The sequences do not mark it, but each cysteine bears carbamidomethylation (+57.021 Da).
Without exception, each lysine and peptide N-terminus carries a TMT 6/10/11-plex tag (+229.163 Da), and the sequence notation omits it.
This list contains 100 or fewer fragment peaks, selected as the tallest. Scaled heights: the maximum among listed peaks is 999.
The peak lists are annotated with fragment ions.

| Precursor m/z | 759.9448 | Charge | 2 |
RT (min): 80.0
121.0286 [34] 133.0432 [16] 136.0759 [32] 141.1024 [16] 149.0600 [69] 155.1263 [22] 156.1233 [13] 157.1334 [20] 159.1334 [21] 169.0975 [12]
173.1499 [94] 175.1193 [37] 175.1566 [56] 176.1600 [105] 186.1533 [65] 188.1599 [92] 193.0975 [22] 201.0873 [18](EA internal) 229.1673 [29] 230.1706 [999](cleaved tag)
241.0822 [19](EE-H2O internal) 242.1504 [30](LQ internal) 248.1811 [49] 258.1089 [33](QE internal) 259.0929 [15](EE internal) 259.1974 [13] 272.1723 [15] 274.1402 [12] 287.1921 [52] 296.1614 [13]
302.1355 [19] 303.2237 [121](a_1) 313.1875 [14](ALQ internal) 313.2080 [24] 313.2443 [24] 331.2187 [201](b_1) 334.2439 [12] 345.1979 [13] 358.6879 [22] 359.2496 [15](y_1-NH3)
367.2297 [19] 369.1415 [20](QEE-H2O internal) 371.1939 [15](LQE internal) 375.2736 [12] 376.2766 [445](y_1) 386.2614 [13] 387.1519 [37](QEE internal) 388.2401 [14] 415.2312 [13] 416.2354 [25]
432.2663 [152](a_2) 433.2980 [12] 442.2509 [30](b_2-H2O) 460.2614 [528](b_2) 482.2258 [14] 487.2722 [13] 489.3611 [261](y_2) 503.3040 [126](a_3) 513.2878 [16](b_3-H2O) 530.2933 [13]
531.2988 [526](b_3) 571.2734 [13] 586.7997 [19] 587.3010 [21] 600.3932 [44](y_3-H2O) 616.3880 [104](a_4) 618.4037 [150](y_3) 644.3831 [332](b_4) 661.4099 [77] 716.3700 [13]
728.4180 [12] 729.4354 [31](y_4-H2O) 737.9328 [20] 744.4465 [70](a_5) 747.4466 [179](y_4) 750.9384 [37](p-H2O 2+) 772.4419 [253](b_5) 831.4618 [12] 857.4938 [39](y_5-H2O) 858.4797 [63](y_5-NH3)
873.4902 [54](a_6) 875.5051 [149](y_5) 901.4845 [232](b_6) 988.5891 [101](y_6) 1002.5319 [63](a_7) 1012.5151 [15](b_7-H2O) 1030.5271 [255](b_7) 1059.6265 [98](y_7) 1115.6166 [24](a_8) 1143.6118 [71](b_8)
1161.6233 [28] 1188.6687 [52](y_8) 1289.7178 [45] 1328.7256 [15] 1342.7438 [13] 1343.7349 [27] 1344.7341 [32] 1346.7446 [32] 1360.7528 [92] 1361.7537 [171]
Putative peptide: TEALQEELK
Match confidence: almost certain, 99%
Monoisotopic mass: 1517.8707 Da
Precursor mass error: +2.9 ppm
Matched intensity: 77%
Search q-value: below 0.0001
Protein match: Microtubule cross-linking factor 3 (Mtcl3, Q6NZL0)
Protein positions: 696-704
Neutral mass: 1517.875 Da

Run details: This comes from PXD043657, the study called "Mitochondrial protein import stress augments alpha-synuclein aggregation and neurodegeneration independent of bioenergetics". Sample organism: Mus musculus. Conditions of this sample: material: spinal cord, Triton X-100 insoluble fraction; extract: 0.5% Triton X-100 insoluble fraction. Enzyme: trypsin. Data acquired on Orbitrap Fusion Lumos.